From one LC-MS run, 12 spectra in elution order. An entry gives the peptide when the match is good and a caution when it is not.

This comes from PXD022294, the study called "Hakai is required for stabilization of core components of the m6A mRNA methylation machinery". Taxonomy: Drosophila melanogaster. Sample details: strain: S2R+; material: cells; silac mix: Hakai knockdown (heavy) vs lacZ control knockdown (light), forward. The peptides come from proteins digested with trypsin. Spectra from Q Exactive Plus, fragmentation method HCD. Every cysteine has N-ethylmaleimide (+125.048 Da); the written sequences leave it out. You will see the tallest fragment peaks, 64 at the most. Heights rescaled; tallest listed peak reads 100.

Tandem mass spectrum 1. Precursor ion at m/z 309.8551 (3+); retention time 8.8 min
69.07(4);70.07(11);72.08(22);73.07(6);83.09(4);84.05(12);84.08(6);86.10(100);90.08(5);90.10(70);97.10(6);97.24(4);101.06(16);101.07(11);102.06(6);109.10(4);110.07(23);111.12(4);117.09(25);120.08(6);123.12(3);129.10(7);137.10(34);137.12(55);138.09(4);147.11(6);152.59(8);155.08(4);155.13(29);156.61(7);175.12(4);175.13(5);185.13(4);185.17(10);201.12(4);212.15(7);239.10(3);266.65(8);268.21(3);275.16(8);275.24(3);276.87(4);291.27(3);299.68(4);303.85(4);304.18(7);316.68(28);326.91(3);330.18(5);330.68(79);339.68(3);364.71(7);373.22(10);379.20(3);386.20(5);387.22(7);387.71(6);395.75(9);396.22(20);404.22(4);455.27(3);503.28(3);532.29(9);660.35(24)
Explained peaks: 72.08: imm. V; 84.05: imm. E-H2O; 86.10: imm. L/I; 101.07: imm. Q; 102.06: imm. E; 110.07: imm. H; 137.12: y1-H2O; 152.59: b2 2+; 155.13: y1; 266.65: b4 2+; 268.21: y2; 303.85: precursor-H2O 3+; 304.18: b2; 330.68: b5 2+; 387.22: b6 2+; 395.75: y6 2+; 532.29: b4; 660.35: b5
Top candidate: HR[+10.0083]VEQLK[+8.0142] (strong)

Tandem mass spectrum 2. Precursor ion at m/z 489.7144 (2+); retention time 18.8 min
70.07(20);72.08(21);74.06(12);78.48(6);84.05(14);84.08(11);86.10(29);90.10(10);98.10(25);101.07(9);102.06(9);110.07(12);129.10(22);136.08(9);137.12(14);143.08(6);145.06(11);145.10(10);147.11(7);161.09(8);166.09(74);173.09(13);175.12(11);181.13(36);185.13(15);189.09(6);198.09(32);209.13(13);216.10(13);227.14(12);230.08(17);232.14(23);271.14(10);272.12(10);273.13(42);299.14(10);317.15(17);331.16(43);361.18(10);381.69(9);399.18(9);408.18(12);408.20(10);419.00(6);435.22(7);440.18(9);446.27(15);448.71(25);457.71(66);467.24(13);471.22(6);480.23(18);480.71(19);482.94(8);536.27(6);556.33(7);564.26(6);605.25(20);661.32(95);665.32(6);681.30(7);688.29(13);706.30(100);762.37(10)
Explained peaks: 72.08: imm. V; 74.06: imm. T; 84.05: imm. E-H2O; 98.10: a1; 102.06: imm. E; 175.12: y1; 209.13: b2-CH4SO; 232.14: y2; 273.13: b2; 361.18: y3; 457.71: precursor-CH4SO 2+; 480.71: precursor-H2O 2+; 605.25: y5; 688.29: y6-H2O; 706.30: y6
Top candidate: [+26.0157]-VM[+15.9949]TDEEGR (moderate)

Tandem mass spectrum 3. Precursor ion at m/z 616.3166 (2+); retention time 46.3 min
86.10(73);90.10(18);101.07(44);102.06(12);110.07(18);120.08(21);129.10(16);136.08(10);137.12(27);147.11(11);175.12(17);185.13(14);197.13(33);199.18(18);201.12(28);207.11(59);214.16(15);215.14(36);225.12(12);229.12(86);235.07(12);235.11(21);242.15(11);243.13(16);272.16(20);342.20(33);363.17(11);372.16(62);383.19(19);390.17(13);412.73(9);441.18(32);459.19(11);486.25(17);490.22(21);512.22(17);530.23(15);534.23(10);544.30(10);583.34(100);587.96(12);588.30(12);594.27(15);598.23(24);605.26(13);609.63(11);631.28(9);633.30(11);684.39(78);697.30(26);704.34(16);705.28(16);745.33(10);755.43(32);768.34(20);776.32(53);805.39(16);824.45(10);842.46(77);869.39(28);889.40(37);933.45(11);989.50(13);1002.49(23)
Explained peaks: 86.10: imm. L/I; 102.06: a1; 185.13: y1; 215.14: a2; 225.12: b2-H2O; 243.13: b2; 272.16: y2; 372.16: b3-H2O; 390.17: b3; 412.73: y8-H2O 2+; 459.19: b4-H2O; 486.25: y9-H2O 2+; 530.23: b5-H2O; 583.34: y5; 631.28: b6-H2O; 684.39: y6; 755.43: y7; 824.45: y8-H2O; 842.46: y8; 989.50: y9
Top candidate: ELM[+15.9949]SATPTISR[+10.0083] (very strong)

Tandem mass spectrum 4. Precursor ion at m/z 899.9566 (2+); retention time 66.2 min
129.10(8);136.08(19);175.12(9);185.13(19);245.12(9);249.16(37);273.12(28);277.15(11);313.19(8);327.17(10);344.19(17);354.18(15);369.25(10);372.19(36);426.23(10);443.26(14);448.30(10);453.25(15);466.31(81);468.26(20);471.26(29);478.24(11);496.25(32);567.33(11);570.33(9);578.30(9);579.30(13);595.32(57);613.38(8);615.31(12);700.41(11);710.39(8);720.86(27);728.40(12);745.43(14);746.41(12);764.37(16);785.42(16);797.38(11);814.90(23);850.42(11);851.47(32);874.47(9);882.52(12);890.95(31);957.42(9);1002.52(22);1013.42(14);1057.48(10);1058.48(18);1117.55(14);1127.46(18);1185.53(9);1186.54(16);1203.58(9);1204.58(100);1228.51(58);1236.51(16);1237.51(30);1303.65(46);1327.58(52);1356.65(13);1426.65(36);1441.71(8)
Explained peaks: 185.13: y1; 369.25: y3; 468.26: a5; 478.24: b5-H2O; 496.25: b5; 567.33: a6; 595.32: b6; 720.86: y13 2+; 728.40: y7-NH3; 745.43: y7; 764.37: y14 2+; 797.38: b8; 814.90: y15 2+; 850.42: y16 2+; 874.47: y8; 890.95: precursor-H2O 2+; 1002.52: y9; 1117.55: y10; 1204.58: y11; 1303.65: y12
Top candidate: VATSHVSDQEFSAAALR[+10.0083] (very strong)

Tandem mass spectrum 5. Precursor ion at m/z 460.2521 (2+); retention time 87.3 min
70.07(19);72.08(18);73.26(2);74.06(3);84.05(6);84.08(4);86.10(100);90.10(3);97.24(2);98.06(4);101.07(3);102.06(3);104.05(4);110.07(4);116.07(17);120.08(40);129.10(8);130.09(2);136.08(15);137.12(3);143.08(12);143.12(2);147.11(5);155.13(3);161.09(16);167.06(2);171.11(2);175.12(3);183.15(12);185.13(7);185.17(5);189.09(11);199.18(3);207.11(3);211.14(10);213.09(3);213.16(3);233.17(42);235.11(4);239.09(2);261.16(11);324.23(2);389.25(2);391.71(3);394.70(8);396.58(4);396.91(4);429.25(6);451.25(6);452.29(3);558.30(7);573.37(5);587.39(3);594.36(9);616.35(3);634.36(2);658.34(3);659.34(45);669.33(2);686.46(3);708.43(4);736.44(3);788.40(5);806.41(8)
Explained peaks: 74.06: imm. T; 84.05: imm. E-H2O; 86.10: imm. L/I; 102.06: imm. E; 104.05: imm. M; 120.08: imm. F; 185.13: y1; 233.17: a2; 261.16: b2; 394.70: y6-H2O 2+; 429.25: y3; 451.25: precursor-H2O 2+; 558.30: y4; 659.34: y5; 788.40: y6-H2O; 806.41: y6
Top candidate: LFTEMLR[+10.0083] (very strong)

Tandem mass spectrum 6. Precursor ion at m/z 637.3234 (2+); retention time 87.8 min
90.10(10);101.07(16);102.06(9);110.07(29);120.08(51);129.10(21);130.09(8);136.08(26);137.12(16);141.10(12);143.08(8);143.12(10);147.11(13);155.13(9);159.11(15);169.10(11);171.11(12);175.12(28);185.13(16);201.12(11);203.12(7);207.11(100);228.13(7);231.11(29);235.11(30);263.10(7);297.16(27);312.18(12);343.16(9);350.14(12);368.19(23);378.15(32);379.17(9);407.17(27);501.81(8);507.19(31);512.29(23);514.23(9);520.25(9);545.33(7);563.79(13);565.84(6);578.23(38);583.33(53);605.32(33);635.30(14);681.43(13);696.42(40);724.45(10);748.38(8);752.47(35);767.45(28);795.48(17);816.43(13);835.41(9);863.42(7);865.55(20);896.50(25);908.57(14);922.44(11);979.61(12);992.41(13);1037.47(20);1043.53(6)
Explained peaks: 102.06: imm. E; 110.07: imm. H; 120.08: imm. F; 175.12: y1; 203.12: a2; 231.11: b2; 312.18: y2; 378.15: b3; 507.19: b4; 512.29: y4; 514.23: b5-CH4SO; 578.23: b5; 583.33: y5; 605.32: precursor-CH4SO 2+; 696.42: y6; 767.45: y7; 896.50: y8; 1043.53: y9
Top candidate: [+26.0157]-FGM[+15.9949]EAIASLHR (moderate)

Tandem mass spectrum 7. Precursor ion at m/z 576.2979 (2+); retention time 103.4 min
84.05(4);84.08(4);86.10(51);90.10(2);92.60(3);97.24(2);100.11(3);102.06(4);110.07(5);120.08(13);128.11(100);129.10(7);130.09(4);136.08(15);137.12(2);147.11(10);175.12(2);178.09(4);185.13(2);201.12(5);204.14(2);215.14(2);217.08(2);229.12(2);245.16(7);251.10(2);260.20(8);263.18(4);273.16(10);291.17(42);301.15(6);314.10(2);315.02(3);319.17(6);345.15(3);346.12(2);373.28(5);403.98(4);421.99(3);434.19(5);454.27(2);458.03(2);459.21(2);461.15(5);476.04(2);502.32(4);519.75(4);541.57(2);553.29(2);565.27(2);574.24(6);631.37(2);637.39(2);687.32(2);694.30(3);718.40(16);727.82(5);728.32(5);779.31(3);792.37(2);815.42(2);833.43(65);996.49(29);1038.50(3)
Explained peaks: 84.05: imm. E-H2O; 84.08: imm. K-NH3; 86.10: imm. L/I; 102.06: imm. E; 128.11: a1; 129.10: y1-H2O; 130.09: y1-NH3; 136.08: imm. Y; 147.11: y1; 217.08: int(SE); 260.20: y2; 291.17: a2; 301.15: b2-H2O; 319.17: b2; 346.12: int(SEE); 373.28: y3; 434.19: b3; 459.21: int(SEEL); 461.15: int(DSEE); 502.32: y4; 631.37: y5; 718.40: y6; 779.31: b6; 815.42: y7-H2O; 833.43: y7; 996.49: y8
Top candidate: [+42.0106]-IYDSEELLK (moderate)

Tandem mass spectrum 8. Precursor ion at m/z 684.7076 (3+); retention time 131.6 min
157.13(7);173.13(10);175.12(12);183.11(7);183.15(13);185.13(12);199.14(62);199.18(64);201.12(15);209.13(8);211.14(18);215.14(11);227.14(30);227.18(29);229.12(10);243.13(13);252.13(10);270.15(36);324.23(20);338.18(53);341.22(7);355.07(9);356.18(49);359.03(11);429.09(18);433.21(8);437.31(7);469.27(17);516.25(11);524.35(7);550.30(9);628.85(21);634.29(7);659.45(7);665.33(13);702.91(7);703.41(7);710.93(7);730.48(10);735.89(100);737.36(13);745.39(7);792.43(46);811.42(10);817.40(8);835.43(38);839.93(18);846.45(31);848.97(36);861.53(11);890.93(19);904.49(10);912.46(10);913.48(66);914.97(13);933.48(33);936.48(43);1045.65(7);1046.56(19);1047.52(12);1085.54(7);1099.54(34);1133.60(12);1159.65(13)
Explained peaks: 175.12: y1; 199.14: a2; 209.13: b2-H2O; 227.14: b2; 324.23: int(ILP); 338.18: y2; 356.18: b3; 469.27: b4; 735.89: y12 2+; 792.43: y13 2+; 848.97: y14 2+; 904.49: y15-H2O 2+; 1047.52: y8
Top candidate: [+42.0106]-ALEILPNLVSHKIEDYR (very weak)

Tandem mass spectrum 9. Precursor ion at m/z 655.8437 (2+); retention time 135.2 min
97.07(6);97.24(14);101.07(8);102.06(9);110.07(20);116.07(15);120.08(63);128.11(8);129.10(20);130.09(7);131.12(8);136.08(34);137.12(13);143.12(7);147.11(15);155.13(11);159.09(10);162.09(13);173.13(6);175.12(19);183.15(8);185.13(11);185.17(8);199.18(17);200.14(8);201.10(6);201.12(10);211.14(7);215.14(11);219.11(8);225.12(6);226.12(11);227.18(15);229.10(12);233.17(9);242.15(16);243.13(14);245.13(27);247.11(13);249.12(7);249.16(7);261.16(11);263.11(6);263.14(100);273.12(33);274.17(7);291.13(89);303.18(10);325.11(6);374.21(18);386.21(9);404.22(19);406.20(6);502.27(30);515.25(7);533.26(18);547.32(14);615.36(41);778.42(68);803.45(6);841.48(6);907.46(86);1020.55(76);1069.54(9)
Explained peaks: 101.07: imm. Q; 102.06: imm. E; 116.07: a1; 120.08: imm. F; 136.08: imm. Y; 175.12: y1; 215.14: int(LE-CO); 225.12: int(LE-H2O); 233.17: int(FL-CO); 242.15: int(LQ); 243.13: int(LE); 261.16: int(FL); 263.14: a2; 273.12: b2-H2O; 291.13: b2; 303.18: y2; 374.21: y3; 386.21: b3-H2O; 404.22: b3; 406.20: int(LEY); 502.27: y4; 515.25: b4-H2O; 533.26: b4; 615.36: y5; 778.42: y6; 907.46: y7; 1020.55: y8
Top candidate: [+42.0106]-TFLEYLQAQR (moderate)

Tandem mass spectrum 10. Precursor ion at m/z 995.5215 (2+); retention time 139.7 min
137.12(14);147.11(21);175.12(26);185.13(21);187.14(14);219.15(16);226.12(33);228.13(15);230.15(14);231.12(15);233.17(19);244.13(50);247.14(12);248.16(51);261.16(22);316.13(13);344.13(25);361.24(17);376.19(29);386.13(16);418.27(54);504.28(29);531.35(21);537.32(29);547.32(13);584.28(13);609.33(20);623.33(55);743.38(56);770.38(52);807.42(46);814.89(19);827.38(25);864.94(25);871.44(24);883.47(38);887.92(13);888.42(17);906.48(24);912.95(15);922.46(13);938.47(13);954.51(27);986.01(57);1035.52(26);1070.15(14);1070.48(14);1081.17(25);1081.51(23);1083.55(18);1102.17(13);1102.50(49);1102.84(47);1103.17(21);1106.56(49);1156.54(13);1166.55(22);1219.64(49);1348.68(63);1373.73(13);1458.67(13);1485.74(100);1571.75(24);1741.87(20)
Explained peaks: 147.11: y1; 185.13: int(LA); 230.15: y2-H2O; 233.17: a2; 244.13: int(DK); 248.16: y2; 261.16: b2; 361.24: y3; 376.19: b3; 418.27: y4; 504.28: b4; 531.35: y5; 623.33: b5-H2O; 743.38: y12 2+; 770.38: b6; 807.42: y13 2+; 814.89: b13 2+; 864.94: y14 2+; 871.44: b14 2+; 883.47: b7; 906.48: y7; 912.95: b15-H2O 2+; 938.47: y15 2+; 954.51: b8; 986.01: precursor-H2O 2+; 1035.52: y8; 1083.55: b9; 1106.56: y9; 1219.64: y10; 1348.68: y11; 1458.67: b11; 1485.74: y12; 1571.75: b12; 1741.87: b14
Top candidate: LFDKHELAECFLGLTK via the M+1 peak (strong)

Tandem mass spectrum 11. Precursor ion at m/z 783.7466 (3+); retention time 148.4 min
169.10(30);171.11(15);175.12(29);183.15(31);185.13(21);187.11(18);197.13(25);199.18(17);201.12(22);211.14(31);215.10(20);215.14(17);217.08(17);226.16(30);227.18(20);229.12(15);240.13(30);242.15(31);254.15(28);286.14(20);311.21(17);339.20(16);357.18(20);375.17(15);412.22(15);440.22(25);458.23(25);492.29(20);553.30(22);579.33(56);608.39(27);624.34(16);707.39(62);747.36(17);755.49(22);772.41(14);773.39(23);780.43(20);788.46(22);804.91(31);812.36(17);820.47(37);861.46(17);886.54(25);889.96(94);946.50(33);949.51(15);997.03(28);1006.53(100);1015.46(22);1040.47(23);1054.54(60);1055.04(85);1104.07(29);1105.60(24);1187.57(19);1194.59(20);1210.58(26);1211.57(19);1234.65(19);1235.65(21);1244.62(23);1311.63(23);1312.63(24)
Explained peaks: 185.13: y1; 242.15: b3; 286.14: int(AVD); 357.18: b4; 440.22: b5-H2O; 458.23: b5; 553.30: b10 2+; 804.91: y13 2+; 861.46: y14 2+; 889.96: y15 2+; 946.50: y16 2+; 997.03: y17 2+; 1054.54: y18 2+; 1055.04: y18 2+ iso1; 1104.07: y19 2+
Top candidate: AAVDTIGICK[+8.0142]EVGELQSFVAR[+10.0083] (strong)

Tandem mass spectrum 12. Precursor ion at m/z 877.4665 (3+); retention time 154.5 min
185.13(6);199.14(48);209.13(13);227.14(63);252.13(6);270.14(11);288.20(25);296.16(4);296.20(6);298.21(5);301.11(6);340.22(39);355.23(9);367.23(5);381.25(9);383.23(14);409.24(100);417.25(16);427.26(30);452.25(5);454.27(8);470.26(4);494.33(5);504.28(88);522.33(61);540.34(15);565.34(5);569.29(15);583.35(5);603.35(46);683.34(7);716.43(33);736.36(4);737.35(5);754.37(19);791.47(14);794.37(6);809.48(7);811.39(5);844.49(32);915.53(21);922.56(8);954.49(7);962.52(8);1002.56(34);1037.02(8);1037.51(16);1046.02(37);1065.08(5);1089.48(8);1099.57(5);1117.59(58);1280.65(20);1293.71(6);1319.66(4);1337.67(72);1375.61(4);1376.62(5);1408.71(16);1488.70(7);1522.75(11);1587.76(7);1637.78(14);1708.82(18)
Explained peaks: 185.13: int(AI); 199.14: a2; 209.13: y3 2+; 227.14: b2; 252.13: int(PTA-H2O); 270.14: int(PTA); 288.20: y2; 301.11: int(ADN); 340.22: b3; 383.23: int(LPTA); 409.24: b4-H2O; 417.25: y3; 427.26: b4; 454.27: int(PTAIA); 504.28: y4; 522.33: b5-H2O; 540.34: b5; 569.29: int(PTAIAD); 603.35: y5; 716.43: y6; 791.47: b8-H2O; 809.48: b8; 844.49: y7; 915.53: y8; 922.56: b9; 1002.56: y9; 1037.02: y20-H2O 2+; 1037.51: y20-NH3 2+; 1046.02: y20 2+; 1099.57: y10-H2O; 1117.59: y10; 1280.65: y11; 1293.71: b13; 1319.66: y12-H2O; 1337.67: y12; 1408.71: y13; 1522.75: y14; 1637.78: y15; 1708.82: y16
Top candidate: [+42.0106]-ALLSLPTAIADNAGYDSAQLVSELR (strong)